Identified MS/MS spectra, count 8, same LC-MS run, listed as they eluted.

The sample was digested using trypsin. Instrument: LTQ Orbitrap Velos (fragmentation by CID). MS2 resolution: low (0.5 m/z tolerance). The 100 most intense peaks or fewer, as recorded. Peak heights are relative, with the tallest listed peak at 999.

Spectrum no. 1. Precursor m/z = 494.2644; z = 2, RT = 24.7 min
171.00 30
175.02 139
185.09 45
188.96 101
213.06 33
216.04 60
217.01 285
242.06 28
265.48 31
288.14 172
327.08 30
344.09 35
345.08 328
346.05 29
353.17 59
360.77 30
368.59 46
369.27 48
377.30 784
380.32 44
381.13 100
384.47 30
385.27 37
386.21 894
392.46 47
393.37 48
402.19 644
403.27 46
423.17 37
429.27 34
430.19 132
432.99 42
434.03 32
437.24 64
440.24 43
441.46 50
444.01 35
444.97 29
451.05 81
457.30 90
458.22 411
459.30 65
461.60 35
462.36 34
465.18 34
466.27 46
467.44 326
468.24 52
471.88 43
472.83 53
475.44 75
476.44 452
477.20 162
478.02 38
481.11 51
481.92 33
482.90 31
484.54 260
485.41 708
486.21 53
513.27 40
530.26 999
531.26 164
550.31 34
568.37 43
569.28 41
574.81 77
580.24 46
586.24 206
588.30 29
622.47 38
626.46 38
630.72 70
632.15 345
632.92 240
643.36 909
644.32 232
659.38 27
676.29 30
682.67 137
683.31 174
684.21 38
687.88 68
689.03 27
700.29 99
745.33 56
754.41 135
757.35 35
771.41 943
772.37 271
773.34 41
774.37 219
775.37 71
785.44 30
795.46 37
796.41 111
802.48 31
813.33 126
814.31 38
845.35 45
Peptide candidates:
- SQ[Deamidated]QLQNLR	0.98
Chemical formula: C40H70N14O15; Calculated mass: 986.5145 Da; Error: -0.3 ppm; Neutral mass: 986.514 Da
Labelled peaks:
mz,ion
530.26,y4
771.41,y6
643.36,y5
386.21,y6 2+
485.41,precursor-H2O 2+
402.19,y3
458.22,b4
345.08,b3
217.01,b2
772.37,y6 iso1
644.32,y5 iso1
586.24,b5
683.31,b6-NH3
288.14,y2
531.26,y4 iso1
175.02,y1
754.41,y6-NH3
430.19,a4
813.33,b7
796.41,b7-NH3
188.96,a2
700.29,b6
459.30,b4 iso1
403.27,y3 iso1
440.24,b4-H2O
513.27,y4-NH3
684.21,b6-NH3 iso1
814.31,b7 iso1
327.08,b3-H2O

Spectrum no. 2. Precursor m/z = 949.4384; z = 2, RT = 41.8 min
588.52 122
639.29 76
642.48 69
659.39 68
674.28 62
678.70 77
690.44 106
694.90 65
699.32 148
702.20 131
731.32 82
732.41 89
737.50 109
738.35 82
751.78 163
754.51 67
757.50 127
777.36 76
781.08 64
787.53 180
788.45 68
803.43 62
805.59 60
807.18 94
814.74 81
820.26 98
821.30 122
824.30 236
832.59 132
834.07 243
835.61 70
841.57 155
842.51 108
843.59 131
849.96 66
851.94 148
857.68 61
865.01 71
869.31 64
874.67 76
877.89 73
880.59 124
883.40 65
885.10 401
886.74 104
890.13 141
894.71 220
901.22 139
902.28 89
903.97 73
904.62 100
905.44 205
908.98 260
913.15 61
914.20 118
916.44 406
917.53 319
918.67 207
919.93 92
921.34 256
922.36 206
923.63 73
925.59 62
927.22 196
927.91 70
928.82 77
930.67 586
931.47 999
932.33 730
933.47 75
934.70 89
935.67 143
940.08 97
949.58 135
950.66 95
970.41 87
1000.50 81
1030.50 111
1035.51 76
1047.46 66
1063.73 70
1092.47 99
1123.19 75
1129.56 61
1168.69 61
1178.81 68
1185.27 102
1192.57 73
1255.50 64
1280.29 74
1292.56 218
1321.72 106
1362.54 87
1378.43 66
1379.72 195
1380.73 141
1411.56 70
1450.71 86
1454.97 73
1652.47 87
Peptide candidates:
- SQSSGASNDFEQATQIAR via the M+1 peak	0.99
Chemical formula: C76H121N25O32; Calculated mass: 1895.8609 Da; Neutral mass: 1896.862 Da (M+1 peak)
Labelled peaks:
mz,ion
916.44,y8
1292.56,y11
905.44,y17 2+
1379.72,y12
787.53,y7
841.57,y16 2+
1380.73,y12 iso1
702.20,b8-NH3
690.44,y12 2+
1092.47,b11-H2O
940.08,precursor-H2O 2+
1450.71,y13
659.39,y6
788.45,y7 iso1
754.51,y14 2+

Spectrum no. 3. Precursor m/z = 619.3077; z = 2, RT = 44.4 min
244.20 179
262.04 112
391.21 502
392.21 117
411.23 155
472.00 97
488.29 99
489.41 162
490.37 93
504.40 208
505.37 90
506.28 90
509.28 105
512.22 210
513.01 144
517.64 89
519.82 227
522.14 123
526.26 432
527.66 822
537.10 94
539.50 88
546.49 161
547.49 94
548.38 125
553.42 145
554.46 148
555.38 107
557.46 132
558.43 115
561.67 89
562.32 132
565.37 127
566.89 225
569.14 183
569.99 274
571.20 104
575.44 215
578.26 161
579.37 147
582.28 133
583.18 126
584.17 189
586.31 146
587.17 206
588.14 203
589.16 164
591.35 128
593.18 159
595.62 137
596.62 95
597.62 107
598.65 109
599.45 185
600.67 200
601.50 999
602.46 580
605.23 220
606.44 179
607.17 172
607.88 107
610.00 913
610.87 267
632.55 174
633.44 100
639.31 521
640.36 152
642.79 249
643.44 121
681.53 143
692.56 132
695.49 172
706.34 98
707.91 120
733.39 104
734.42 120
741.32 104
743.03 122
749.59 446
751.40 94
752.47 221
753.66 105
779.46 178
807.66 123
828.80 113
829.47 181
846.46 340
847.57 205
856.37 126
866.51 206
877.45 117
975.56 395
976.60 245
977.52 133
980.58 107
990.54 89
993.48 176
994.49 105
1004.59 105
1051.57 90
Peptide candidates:
- NM[Oxidation]EDVQIFPK via the M+1 peak	0.85
Chemical formula: C54H85N13O18S; Calculated mass: 1235.5856 Da; Neutral mass: 1236.601 Da (M+1 peak)
Labelled peaks:
mz,ion
610.00,precursor-H2O 2+
391.21,b3 or y3
975.56,y8
846.46,y7
976.60,y8 iso1
605.23,b5
504.40,y4
847.57,y7 iso1
829.47,y7-NH3 or b7-NH3
244.20,y2
993.48,b8
262.04,b2
994.49,b8 iso1
733.39,b6
505.37,y4 iso1

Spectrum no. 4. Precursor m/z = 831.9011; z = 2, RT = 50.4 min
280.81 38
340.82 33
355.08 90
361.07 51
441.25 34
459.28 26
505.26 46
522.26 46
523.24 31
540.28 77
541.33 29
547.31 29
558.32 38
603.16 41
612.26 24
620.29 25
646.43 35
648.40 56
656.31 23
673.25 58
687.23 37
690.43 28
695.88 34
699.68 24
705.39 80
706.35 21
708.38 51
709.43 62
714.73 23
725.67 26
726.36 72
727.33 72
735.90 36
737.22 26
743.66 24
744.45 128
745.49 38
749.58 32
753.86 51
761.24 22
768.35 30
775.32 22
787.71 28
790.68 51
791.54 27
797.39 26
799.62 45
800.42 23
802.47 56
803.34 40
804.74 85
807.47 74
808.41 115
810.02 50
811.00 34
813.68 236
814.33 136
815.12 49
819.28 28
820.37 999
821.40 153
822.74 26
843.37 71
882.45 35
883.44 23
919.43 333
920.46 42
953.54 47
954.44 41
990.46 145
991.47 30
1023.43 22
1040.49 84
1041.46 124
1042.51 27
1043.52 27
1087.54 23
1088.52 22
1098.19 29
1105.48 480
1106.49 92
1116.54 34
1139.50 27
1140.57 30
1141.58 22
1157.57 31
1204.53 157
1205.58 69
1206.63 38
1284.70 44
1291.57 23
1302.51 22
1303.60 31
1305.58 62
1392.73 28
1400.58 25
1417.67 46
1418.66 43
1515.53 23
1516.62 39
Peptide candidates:
- GVNSTVDAVN[Deamidated]GTWDVK	0.98
Chemical formula: C71H111N19O27; Calculated mass: 1661.7897 Da; Error: -1.2 ppm; Neutral mass: 1661.788 Da
Labelled peaks:
mz,ion
820.37,y7
1105.48,y10
919.43,y8
1204.53,y11
821.40,y7 iso1
990.46,y9
744.45,b8
1106.49,y10 iso1
705.39,y6
540.28,b6-H2O
727.33,b8-NH3
726.36,b8-H2O
843.37,b9
1205.58,y11 iso1
1305.58,y12
673.25,b7
648.40,y5
1417.67,b14
1418.66,b14 iso1
920.46,y8 iso1
1516.62,b15
558.32,b6
745.49,b8 iso1
1116.54,b12
441.25,b5-H2O
991.47,y9 iso1
547.31,y4
459.28,b5
1400.58,b14-NH3
656.31,b7-NH3
1087.54,y10-H2O
1302.51,b13
706.35,y6 iso1

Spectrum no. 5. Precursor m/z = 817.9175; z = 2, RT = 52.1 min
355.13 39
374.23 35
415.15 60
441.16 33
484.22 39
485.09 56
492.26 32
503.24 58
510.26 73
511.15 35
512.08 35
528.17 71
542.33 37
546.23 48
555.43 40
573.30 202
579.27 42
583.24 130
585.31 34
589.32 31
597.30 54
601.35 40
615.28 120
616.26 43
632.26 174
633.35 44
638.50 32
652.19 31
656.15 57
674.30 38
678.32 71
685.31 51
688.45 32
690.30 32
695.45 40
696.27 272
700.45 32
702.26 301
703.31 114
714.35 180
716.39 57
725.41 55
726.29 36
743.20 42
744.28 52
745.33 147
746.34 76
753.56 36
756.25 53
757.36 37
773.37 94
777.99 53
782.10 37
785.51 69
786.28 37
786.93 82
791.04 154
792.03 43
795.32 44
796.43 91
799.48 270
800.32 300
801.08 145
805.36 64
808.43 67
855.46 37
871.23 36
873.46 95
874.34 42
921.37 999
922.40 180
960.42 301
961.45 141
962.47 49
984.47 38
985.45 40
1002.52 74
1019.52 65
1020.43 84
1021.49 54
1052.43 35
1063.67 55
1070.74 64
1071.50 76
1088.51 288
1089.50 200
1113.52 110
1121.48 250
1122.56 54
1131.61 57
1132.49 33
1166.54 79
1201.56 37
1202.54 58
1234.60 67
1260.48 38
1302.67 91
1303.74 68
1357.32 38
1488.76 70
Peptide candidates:
- TTETLQSQLEENLK via the M+1 peak	0.99
Chemical formula: C68H116N18O28; Calculated mass: 1632.8206 Da; Neutral mass: 1633.820 Da (M+1 peak)
Labelled peaks:
mz,ion
960.42,y8
1088.51,y9
1089.50,y9 iso1
632.26,y5
745.33,y6
961.45,y8 iso1
615.28,y5-NH3
1113.52,b10-H2O
873.46,y7
1302.67,y11
1071.50,y9-NH3
746.34,y6 iso1
1002.52,b9
528.17,b5-H2O
1303.74,y11 iso1
415.15,b4-H2O
503.24,y4
1131.61,b10
744.28,b7-NH3
546.23,b5
633.35,y5 iso1
616.26,y5-NH3 iso1
874.34,y7 iso1
985.45,b9-NH3
1260.48,b11
984.47,b9-H2O
674.30,b6
855.46,y7-H2O
1201.56,y10
374.23,y3
1132.49,b10 iso1

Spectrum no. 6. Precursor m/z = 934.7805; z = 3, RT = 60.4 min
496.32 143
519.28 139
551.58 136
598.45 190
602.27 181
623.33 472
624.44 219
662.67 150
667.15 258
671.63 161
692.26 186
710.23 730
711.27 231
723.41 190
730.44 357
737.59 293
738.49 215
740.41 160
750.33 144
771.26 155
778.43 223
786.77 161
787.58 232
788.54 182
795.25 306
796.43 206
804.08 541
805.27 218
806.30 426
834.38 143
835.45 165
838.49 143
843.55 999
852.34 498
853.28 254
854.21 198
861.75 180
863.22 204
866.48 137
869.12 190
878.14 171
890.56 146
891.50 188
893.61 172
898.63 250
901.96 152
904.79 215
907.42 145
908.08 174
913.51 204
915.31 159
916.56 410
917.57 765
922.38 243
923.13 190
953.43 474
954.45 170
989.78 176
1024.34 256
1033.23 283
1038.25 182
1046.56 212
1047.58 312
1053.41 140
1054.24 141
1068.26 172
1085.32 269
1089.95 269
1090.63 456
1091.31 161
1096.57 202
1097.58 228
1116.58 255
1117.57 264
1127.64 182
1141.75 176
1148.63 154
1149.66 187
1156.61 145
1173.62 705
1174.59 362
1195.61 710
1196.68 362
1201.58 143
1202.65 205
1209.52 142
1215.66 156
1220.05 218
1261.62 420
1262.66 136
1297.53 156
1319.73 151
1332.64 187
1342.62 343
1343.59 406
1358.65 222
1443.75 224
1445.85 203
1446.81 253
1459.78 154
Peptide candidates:
- IGPVELQSSGQVFTGQGYDQSPYSEK via the M+1 peak	0.99
Chemical formula: C123H185N31O44; Calculated mass: 2800.3192 Da; Neutral mass: 2801.320 Da (M+1 peak)
Labelled peaks:
mz,ion
843.55,b17 2+
917.57,y16 2+
710.23,y6
1195.61,b12
1173.62,y10
804.08,y14 2+
953.43,y8
623.33,y5
1196.68,b12 iso1
1174.59,y10 iso1
730.44,y13 2+
1342.62,b13
1033.23,y19 2+
1089.95,b21 2+
1116.58,y9
711.27,y6 iso1
1443.75,b14
1358.65,y12
624.44,y5 iso1
1220.05,b23 2+
1046.56,b20 2+
1096.57,b11
989.78,y18 2+
954.45,y8 iso1
1459.78,y13
496.32,b5
838.49,y7

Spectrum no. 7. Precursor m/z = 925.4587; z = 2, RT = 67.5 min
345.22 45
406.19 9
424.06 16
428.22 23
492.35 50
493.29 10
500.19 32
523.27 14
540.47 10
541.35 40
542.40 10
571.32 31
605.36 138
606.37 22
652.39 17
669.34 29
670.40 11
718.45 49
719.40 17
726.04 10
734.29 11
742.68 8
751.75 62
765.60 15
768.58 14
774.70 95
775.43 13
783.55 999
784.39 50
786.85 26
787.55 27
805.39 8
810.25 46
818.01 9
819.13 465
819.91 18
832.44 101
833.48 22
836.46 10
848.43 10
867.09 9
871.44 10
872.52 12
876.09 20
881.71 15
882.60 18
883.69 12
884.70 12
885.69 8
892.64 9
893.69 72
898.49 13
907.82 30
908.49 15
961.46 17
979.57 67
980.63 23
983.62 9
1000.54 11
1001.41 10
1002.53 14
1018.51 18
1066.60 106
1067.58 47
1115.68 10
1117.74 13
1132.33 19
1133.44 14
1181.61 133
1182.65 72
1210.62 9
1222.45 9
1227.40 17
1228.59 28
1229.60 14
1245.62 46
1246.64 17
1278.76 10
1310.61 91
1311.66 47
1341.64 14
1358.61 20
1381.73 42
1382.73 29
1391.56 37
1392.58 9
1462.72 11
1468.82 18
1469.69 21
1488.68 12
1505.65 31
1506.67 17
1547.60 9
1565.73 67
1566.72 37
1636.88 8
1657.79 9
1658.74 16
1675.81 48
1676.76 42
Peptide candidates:
- VNAPSAQ[Deamidated]DSFNILM[Oxidation]GIR	0.98
Chemical formula: C79H128N22O27S; Calculated mass: 1848.9040 Da; Error: -0.6 ppm; Neutral mass: 1848.903 Da
Labelled peaks:
mz,ion
783.55,y14 2+
819.13,y15 2+
605.36,y5
1181.61,y10
1066.60,y9
832.44,y7
774.70,y14-H2O 2+
1310.61,y11
1182.65,y10 iso1
979.57,y8
1565.73,y14
784.39,b8
492.35,y4
718.45,y6
1675.81,b16
1311.66,y11 iso1
1067.58,y9 iso1
1245.62,b12
345.22,y3
1381.73,y12
1676.76,b16 iso1
1566.72,y14 iso1
1505.65,b14
1382.73,y12 iso1
669.34,b7
1228.59,b12-NH3
980.63,y8 iso1
606.37,y5 iso1
833.48,y7 iso1
876.09,y16 2+
1358.61,b13
719.40,y6 iso1
1506.67,b14 iso1
1246.64,b12 iso1
1229.60,b12-NH3 iso1
670.40,b7 iso1
493.29,y4 iso1

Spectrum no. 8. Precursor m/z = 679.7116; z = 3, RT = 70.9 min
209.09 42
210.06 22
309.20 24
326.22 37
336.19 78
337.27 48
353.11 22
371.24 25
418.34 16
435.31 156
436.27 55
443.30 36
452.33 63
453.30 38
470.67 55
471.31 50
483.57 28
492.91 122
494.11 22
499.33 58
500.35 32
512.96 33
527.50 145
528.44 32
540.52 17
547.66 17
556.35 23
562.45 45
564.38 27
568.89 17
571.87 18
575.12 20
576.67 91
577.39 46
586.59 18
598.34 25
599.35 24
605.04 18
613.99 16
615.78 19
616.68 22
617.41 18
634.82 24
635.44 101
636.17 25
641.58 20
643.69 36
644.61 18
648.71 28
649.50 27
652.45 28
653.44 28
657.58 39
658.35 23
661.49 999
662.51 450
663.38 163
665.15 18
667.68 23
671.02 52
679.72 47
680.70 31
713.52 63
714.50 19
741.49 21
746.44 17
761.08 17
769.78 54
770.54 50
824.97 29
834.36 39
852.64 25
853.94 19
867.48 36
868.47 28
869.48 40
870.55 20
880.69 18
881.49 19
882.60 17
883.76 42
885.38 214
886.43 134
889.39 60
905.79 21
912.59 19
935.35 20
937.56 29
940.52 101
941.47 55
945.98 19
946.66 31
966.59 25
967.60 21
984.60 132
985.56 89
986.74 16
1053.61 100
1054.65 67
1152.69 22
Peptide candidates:
- TAVVEGLAQAIVN[Deamidated]GDVPAAIK	0.98
Chemical formula: C90H153N23O30; Calculated mass: 2036.1154 Da; Error: -1.2 ppm; Neutral mass: 2036.113 Da
Labelled peaks:
mz,ion
885.38,y9
435.31,b9 2+
527.50,b11 2+
886.43,y9 iso1
984.60,y10
492.91,y10 2+
940.52,b10
1053.61,b11
576.67,b12 2+ or y12-NH3 2+
985.56,y10 iso1
1054.65,b11 iso1
499.33,y5
941.47,b10 iso1
869.48,b9
867.48,y9-H2O
598.34,y6
371.24,b4
1152.69,b12
741.49,b8
870.55,b9 iso1